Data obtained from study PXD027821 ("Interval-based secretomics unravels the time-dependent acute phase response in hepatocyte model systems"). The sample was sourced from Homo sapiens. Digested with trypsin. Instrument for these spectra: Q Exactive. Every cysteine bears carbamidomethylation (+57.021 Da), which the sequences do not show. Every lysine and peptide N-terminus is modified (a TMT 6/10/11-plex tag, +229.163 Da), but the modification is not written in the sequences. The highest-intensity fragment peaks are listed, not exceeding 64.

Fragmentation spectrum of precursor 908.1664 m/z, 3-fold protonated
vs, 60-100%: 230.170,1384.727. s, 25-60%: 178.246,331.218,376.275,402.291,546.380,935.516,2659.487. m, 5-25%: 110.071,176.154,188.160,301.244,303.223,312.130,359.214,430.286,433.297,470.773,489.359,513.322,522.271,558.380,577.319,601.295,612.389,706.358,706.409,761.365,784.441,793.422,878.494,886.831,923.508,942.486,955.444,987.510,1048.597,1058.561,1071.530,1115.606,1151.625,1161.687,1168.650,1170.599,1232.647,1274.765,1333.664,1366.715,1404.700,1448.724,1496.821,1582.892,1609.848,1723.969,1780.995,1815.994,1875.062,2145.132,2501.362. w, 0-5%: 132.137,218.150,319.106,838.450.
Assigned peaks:
230.17 → cleaved tag
303.22 → a1
319.11 → int. TCG
331.22 → b1
376.28 → y1
402.29 → a2
430.29 → b2
489.36 → y2
513.32 → b3-CH4SO
546.38 → y3
577.32 → b3
612.39 → b4-CH4SO
706.41 → y4
784.44 → b6-CH4SO
878.49 → y6
886.83 → prec-CH4SO+++
935.52 → y7
987.51 → b7-NH3
1048.60 → y8
1161.69 → y9
1168.65 → b9-CH4SO
1232.65 → b9
1274.77 → y10
1384.73 → b11-CH4SO
1448.72 → b11
1723.97 → b14-CH4SO
1781.00 → b15-CH4SO
1875.06 → y15
Possible sequences: {"TVM[Oxidation]VGDRLDTDILLGATCGLK": "99%"}
Share of listed intensity explained: 59%; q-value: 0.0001; Organism: Homo sapiens; Order taken from the database: V4-D6, R7-D9, T10-D11, A16-T17